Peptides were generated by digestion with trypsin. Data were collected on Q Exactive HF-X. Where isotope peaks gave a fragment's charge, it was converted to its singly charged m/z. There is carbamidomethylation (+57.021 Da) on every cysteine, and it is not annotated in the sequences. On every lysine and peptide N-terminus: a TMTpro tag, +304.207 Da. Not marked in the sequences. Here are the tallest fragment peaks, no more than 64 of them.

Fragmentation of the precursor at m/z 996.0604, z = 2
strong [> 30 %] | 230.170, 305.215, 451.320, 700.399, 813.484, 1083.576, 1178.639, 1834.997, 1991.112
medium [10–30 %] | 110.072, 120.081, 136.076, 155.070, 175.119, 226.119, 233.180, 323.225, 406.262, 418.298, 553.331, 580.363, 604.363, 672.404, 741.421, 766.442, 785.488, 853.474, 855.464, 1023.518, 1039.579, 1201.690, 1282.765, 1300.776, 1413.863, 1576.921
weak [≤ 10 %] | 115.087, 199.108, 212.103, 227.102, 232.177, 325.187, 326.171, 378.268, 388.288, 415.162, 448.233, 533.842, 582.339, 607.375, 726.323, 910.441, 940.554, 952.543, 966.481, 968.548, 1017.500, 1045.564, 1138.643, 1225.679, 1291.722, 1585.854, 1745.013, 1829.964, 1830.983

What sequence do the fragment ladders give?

The precursor is at m/z 996.0604, its charge is 2+, and its neutral mass is 1990.106 Da.

Start at 19.018 (water plus a proton) and follow the y series from the C-terminus:
y1 451.320: +432.302 = K(+304.21)
y2 580.363: +129.043 = E
y3 766.442: +186.079 = W
y4 853.474: +87.032 = S
y5 952.543: +99.069 = V
y7 1178.639: +226.096 = tentatively E + P, order unknown
y8 1291.722: +113.083 = L/I
y10 1585.854: +294.132 = maybe F + F
Mass difference, last y ion to MH+: 405.26 = T with the terminal +304.21

From the N-terminus, the b series, with one proton (1.007) as its origin:
b1 406.262: +405.255 = T with the terminal +304.21
b2 553.331: +147.069 = F
b3 700.399: +147.068 = F
b4 813.484: +113.085 = L/I
b6 1039.579: +226.095 = tentatively E + P, order unknown
b7 1138.643: +99.064 = V
b8 1225.679: +87.036 = S
The whole peptide (MH+ - H2O) lies 747.42 above the last b ion, matching residues left unassigned

The steps fix TFFL{226.095}VSWEK, where a mass stands for residues that they leave open. Leu and Ile weigh the same, so both are written L.

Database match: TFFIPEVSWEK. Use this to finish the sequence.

Gap 226.095 -> PE (226.095)
Calculated mass 1990.106 Da; observed 1990.106 Da.

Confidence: 99%
Identified fragments: 120.081 -> imm. F | 199.108 -> int(PE-28) | 227.102 -> int(PE) | 305.215 -> tag ion | 326.171 -> int(PEV) | 378.268 -> a1 | 406.262 -> b1 | 451.320 -> y1 | 553.331 -> b2 | 580.363 -> y2 | 672.404 -> a3 | 700.399 -> b3 | 766.442 -> y3 | 785.488 -> a4 | 813.484 -> b4 | 853.474 -> y4 | 952.543 -> y5 | 1039.579 -> b6 | 1138.643 -> b7 | 1178.639 -> y7 | 1225.679 -> b8 | 1291.722 -> y8 | 1585.854 -> y10 | 1991.112 -> p